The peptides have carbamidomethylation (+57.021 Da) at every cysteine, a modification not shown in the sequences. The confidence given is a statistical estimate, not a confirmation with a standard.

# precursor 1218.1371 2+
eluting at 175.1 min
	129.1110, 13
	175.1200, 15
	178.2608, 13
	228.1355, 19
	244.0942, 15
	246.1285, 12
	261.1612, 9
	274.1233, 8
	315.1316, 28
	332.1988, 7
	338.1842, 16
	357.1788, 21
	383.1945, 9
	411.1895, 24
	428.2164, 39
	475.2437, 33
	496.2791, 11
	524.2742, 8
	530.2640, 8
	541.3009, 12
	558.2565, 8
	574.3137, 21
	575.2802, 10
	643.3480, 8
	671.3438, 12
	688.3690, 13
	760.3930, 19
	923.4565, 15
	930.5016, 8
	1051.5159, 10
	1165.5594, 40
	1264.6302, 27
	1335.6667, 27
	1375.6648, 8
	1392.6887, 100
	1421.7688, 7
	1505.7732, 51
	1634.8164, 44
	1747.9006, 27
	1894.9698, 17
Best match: LNEALFLELGAVNQYWVHYR
Confidence: confident
Calculated mass: 2434.2434 Da
Precursor mass error: +6.7 ppm
Cleavages seen: 18 of 19
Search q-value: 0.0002
Source protein: Bacterioferritin (bfr, Q2K2W2)
Protein positions: 19-38
Species: Rhizobium etli
Measured neutral mass: 2434.260 Da
Order not shown by the fragments: L1-N2
Labelled peaks: y1 at 175.12; b2 at 228.14; int(NE) at 244.09; int(LF) at 261.16; int(NEA) at 315.13; int(ALF) at 332.20; y2 at 338.18; b3 at 357.18; b4-NH3 at 411.19; b4 at 428.22; y3 at 475.24; b5-NH3 at 524.27; b5 at 541.30; y4 at 574.31; b6-NH3 at 671.34; b6 at 688.37; y5 at 760.39; y6 at 923.46; b8 at 930.50; y7 at 1051.52; y8 at 1165.56; y9 at 1264.63; y10 at 1335.67; y11-NH3 at 1375.66; y11 at 1392.69; y12 at 1505.77; y13 at 1634.82; y14 at 1747.90; y15 at 1894.97

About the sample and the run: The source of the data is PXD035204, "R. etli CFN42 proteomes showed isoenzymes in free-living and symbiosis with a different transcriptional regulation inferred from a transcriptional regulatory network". Organism(s): Rhizobium etli CFN 42. The digest was prepared with trypsin. Instrument = LTQ; fragmentation = HCD.